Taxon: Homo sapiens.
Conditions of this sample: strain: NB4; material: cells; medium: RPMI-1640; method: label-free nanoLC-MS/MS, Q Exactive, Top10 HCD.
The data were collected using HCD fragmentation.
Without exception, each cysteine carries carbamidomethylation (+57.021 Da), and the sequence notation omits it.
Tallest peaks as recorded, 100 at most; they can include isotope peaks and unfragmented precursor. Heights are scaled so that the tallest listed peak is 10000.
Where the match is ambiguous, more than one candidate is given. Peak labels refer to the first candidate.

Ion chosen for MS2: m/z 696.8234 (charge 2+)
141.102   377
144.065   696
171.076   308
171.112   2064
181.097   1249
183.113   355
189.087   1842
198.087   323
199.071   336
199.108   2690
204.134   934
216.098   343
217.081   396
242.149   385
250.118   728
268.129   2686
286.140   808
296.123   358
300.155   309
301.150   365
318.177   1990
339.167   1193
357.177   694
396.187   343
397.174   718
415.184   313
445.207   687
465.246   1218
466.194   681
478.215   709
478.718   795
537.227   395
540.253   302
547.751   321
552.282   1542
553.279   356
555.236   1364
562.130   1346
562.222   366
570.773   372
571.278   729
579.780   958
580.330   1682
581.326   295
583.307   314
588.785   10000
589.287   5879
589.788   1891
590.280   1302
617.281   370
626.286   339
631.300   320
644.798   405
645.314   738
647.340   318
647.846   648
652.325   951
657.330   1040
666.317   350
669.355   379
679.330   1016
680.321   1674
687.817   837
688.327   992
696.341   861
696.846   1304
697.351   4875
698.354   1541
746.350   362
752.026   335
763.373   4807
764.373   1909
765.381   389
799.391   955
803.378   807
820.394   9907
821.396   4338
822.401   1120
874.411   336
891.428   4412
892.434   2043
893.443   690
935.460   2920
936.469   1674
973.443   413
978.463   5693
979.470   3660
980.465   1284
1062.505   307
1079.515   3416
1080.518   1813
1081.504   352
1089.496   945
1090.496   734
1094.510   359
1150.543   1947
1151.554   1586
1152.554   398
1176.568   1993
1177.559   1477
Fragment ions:
m/z 171.112: internal-TP-CO
m/z 181.097: internal-TP-H2O
m/z 189.087: a2
m/z 198.087: internal-SAG-H2O
m/z 199.071: b2-H2O
m/z 199.108: internal-TP
m/z 204.134: y2
m/z 216.098: internal-SAG
m/z 217.081: b2
m/z 286.140: a3
m/z 296.123: b3-H2O
m/z 300.155: internal-TPT
m/z 301.150: y3-NH3
m/z 318.177: y3
m/z 357.177: internal-PTSA
m/z 397.174: b4-H2O
m/z 415.184: b4
m/z 465.246: y4
m/z 540.253: y11++
m/z 552.282: y5
m/z 555.236: b6-H2O
m/z 579.780: y12-H2O++
m/z 588.785: y12++
m/z 589.287: y12++ isotope
m/z 589.788: y12++ 2nd isotope
m/z 666.317: y6
m/z 687.817: precursor-H2O++
m/z 746.350: y7-NH3
m/z 763.373: y7
m/z 764.373: y7 isotope
m/z 765.381: y7 2nd isotope
m/z 803.378: y8-NH3
m/z 820.394: y8
m/z 821.396: y8 isotope
m/z 822.401: y8 2nd isotope
m/z 874.411: y9-NH3
m/z 891.428: y9
m/z 892.434: y9 isotope
m/z 893.443: y9 2nd isotope
m/z 978.463: y10
m/z 979.470: y10 isotope
m/z 980.465: y10 2nd isotope
m/z 1079.515: y11
m/z 1080.518: y11 isotope
m/z 1176.568: y12
Putative IDs:
* DTPTSAGPNSFNKG [secure]
Chemical formula: C58H89N17O23; Cleavages seen: 11 of 13; From protein: PEST proteolytic signal-containing nuclear protein (PCNP, Q8WW12); Taxon: Homo sapiens; Observed mass: 1391.632 Da; Residues the ladder does not order: D1-T2, K13-G14